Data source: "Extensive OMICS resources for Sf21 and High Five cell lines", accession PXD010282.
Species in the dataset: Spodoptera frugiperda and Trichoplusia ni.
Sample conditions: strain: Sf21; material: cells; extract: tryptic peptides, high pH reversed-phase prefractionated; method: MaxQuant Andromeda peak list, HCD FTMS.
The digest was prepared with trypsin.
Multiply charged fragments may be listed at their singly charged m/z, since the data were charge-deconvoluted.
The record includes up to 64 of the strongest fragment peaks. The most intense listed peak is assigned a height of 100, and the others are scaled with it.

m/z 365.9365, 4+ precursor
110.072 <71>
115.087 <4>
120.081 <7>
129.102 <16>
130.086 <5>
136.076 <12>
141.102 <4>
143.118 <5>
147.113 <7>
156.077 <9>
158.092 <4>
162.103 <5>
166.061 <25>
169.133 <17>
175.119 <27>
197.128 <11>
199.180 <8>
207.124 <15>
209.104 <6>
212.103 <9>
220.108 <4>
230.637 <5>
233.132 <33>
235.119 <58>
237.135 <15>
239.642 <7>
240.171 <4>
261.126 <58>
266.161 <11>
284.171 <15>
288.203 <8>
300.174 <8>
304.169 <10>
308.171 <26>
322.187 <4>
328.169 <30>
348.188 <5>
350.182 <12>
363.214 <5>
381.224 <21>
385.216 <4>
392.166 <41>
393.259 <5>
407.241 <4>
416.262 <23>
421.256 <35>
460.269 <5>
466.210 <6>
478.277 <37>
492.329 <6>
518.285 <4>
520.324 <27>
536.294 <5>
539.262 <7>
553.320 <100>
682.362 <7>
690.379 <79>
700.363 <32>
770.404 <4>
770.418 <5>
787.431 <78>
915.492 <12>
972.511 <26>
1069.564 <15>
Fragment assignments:
175.119,y(1) +R
288.203,y(2) +L
416.262,y(3) +Q
553.320,y(4) +H
690.379,y(5) +H
787.431,y(6) +P
915.492,y(8) +GA
972.511,y(9) +G
1069.564,y(10) +P
261.126,b(2) +M[Oxidation]I
392.166,b(3) +M
158.092,y(1)-NH3
536.294,y(4)-NH3
770.404,y(6)-NH3
197.128,b(2)-CH4SO
328.169,b(3)-CH4SO
539.262,b(6)-CH4SO
233.132,a(2)
207.124,PH-CO internal
212.103,PGG internal
235.119,PH internal
110.072,H immonium
Best candidate: M[Oxidation]IMPGGAPHHQLR
Certainty: 95%
Next best: MIM[Oxidation]PGGAPHHQLR - 5%
The fragments leave the site open.
PTMs: oxidation on M1; Monoisotopic mass: 1459.7177 Da; Precursor error: -0.5 ppm; Bonds covered: 10 of 12; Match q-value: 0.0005; Protein match: Cleavage and polyadenylation specificity factor subunit 6 (LOC118270908, A0A9R0D6X3); Position in protein: 219-231; Organism: Spodoptera frugiperda